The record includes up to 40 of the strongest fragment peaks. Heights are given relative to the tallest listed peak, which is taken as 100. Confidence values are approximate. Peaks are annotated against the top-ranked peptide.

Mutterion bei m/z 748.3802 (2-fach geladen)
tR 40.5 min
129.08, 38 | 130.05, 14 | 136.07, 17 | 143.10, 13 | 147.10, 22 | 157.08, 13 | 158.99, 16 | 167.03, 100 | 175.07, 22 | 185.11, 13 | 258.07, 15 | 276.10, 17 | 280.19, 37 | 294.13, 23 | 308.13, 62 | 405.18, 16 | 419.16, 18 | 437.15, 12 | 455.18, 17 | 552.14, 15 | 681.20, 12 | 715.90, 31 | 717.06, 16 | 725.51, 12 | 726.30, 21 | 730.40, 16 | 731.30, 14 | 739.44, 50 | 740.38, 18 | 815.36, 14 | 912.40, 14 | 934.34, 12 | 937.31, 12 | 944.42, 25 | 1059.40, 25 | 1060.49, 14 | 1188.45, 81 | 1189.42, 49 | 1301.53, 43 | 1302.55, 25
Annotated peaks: 175.07 = y1 +R, 815.36 = y7, 944.42 = y8 +E, 1059.40 = y9 +D, 1188.45 = y10 +E, 1301.53 = y11 +L, 308.13 = b2 +H(cam)L, 437.15 = b3 +E, 552.14 = b4 +D, 681.20 = b5 +E, 157.08 = y1-H2O, 419.16 = b3-H2O, 167.03 = a1, 280.19 = a2, 739.44 = precursor-H2O++, 1060.49 = y9 isotope, 1189.42 = y10 isotope, 1302.55 = y11 isotope
Possible sequences: {"H(cam)LEDENATLLQR": "80%", "(cam)-HLEDENATLLQR": "10%"}
The peaks do not settle the modification site.
Protein's organism: Exaiptasia diaphana; Observed mass: 1494.746 Da

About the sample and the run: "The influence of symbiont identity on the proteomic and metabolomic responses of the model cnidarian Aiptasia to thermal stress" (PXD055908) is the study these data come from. The sample is from Exaiptasia diaphana. Protease for the digest: trypsin. Note that the data were acquired on Orbitrap Fusion Lumos with HCD fragmentation. Fragment masses are of low resolution, good to about 0.5 m/z.